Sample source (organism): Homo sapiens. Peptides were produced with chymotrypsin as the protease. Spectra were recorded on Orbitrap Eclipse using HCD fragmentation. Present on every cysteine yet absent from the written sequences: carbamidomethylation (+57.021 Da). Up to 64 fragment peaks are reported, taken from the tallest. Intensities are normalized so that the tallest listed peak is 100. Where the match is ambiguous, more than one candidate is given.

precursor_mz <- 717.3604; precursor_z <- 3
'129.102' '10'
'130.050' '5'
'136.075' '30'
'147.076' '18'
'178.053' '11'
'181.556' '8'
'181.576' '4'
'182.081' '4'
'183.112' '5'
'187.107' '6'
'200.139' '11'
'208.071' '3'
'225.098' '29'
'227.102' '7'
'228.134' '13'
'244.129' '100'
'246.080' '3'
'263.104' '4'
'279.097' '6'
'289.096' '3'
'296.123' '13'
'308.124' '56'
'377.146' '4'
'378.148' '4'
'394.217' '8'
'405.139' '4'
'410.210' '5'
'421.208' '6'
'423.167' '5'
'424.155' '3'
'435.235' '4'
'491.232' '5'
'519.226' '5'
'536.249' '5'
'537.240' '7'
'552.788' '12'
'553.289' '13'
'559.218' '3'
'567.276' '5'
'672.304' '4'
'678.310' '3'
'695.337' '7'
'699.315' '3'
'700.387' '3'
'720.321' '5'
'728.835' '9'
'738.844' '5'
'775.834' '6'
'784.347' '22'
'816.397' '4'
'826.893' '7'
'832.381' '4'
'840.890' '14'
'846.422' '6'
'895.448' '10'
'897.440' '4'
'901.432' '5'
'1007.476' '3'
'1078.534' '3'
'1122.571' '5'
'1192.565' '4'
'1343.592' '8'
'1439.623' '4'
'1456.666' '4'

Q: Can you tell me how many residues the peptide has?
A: The peptide has 19 residues.

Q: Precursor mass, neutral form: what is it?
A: From (m/z − 1.00728) × 3 we get 2149.059 Da.

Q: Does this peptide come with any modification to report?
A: No, none to report.

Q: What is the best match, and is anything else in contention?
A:
* SHPIKNTNDANSCQIIIPQ | 0.99

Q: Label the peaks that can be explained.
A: 130.050: y1-NH3, 147.076: y1, 225.098: b2, 227.102: y2-NH3, 244.129: y2, 435.235: b4, 720.321: b13++, 775.834: b14-NH3++, 784.347: b14++, 832.381: b15-NH3++, 840.890: b15++, 897.440: b16++, 1007.476: b9, 1078.534: b10, 1192.565: b11, 1439.623: b13, 1456.666: y13-NH3

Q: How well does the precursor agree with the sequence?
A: Referenced to the computed m/z of 717.3601, the error is +0.4 ppm.